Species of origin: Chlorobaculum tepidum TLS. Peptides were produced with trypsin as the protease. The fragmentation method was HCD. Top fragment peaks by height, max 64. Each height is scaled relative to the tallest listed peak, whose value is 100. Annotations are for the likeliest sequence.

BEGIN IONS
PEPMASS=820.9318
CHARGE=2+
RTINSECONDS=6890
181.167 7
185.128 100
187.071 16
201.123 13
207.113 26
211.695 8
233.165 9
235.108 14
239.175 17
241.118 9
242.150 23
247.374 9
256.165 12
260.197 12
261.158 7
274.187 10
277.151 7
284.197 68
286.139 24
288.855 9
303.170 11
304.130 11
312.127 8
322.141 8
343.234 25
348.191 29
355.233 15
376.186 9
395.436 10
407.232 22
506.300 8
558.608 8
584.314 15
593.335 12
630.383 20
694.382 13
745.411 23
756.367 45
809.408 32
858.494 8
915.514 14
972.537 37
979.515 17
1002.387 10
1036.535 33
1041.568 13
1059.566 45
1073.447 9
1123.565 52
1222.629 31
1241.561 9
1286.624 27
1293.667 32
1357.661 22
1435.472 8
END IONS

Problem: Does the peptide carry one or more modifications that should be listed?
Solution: Yes, modified as follows: oxidation on M14.

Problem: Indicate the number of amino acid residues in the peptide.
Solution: The peptide is 16 residues long.

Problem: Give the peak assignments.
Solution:
260.20 y2 +IK
407.23 y3 +M(ox)
506.30 y4 +V
593.34 y5 +S
694.38 y6 +T
809.41 y7 +D
979.52 y9 +GL
1036.54 y10 +G
1123.57 y11 +S
1286.62 y12 +Y
1357.66 y13 +A
185.13 b2 +IA
284.20 b3 +V
355.23 b4 +A
343.23 y3-CH4SO
630.38 y6-CH4SO
745.41 y7-CH4SO
858.49 y8-CH4SO
915.51 y9-CH4SO
972.54 y10-CH4SO
1059.57 y11-CH4SO
1222.63 y12-CH4SO
1293.67 y13-CH4SO
242.15 int(AVA)
286.14 int(GLD)
304.13 int(AYS-H2O)
322.14 int(AYS)

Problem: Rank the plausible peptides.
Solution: IAVAYSGGLDTSVM(ox)IK [99%]

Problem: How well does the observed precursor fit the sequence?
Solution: A theoretical m/z of 820.9318 puts the error at 0.0 ppm.

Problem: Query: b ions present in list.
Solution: b2, b3 and b4.